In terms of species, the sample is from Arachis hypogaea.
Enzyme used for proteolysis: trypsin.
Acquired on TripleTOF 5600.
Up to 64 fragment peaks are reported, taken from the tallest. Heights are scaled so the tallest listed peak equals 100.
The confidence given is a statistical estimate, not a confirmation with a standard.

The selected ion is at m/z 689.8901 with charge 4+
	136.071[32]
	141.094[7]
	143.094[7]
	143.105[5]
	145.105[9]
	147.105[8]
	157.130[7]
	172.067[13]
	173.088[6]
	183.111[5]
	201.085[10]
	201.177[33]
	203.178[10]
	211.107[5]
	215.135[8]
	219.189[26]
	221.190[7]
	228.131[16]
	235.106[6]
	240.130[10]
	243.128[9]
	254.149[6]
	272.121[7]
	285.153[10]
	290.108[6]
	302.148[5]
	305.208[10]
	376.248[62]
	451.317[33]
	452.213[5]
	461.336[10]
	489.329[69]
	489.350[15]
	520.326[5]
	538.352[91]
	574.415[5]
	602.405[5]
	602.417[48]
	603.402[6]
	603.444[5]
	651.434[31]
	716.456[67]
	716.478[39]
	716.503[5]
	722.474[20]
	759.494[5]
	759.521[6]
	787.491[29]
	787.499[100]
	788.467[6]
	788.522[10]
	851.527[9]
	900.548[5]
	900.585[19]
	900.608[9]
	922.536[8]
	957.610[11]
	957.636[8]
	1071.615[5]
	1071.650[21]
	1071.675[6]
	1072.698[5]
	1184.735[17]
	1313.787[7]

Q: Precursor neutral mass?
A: 2755.531 Da, the result of (m/z minus 1.00728) times 4.

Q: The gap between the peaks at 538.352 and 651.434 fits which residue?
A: Peak-to-peak difference 113.082; matches leucine or isoleucine (L/I), residue mass 113.084.

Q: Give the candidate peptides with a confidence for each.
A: [+304.2054]-ALLNAIGNLELTGSYAEALSK[+304.2054]
Confidence in the match: confident, 99%

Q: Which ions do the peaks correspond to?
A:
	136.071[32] ?
	141.094[7] ?
	143.094[7] ?
	143.105[5] ?
	145.105[9] ?
	147.105[8] ?
	157.130[7] ?
	172.067[13] ?
	173.088[6] ?
	183.111[5] ?
	201.085[10] ?
	201.177[33] ?
	203.178[10] ?
	211.107[5] ?
	215.135[8] ?
	219.189[26] ?
	221.190[7] ?
	228.131[16] ?
	235.106[6] ?
	240.130[10] ?
	243.128[9] ?
	254.149[6] ?
	272.121[7] ?
	285.153[10] ?
	290.108[6] ?
	302.148[5] ?
	305.208[10] ?
	376.248[62] b1
	451.317[33] y1
	452.213[5] ?
	461.336[10] a2
	489.329[69] b2
	489.350[15] ?
	520.326[5] ?
	538.352[91] y2
	574.415[5] a3
	602.405[5] ?
	602.417[48] b3
	603.402[6] ?
	603.444[5] ?
	651.434[31] y3
	716.456[67] b4
	716.478[39] ?
	716.503[5] ?
	722.474[20] y4
	759.494[5] ?
	759.521[6] ?
	787.491[29] ?
	787.499[100] b5
	788.467[6] ?
	788.522[10] ?
	851.527[9] y5
	900.548[5] ?
	900.585[19] b6
	900.608[9] ?
	922.536[8] y6
	957.610[11] b7
	957.636[8] ?
	1071.615[5] ?
	1071.650[21] b8
	1071.675[6] ?
	1072.698[5] ?
	1184.735[17] b9
	1313.787[7] b10

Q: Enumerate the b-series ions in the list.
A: b1, b2, b3, b4, b5, b6, b7, b8, b9 and b10.

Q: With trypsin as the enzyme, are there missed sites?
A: No, none.

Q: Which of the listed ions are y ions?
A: y1, y2, y3, y4, y5 and y6.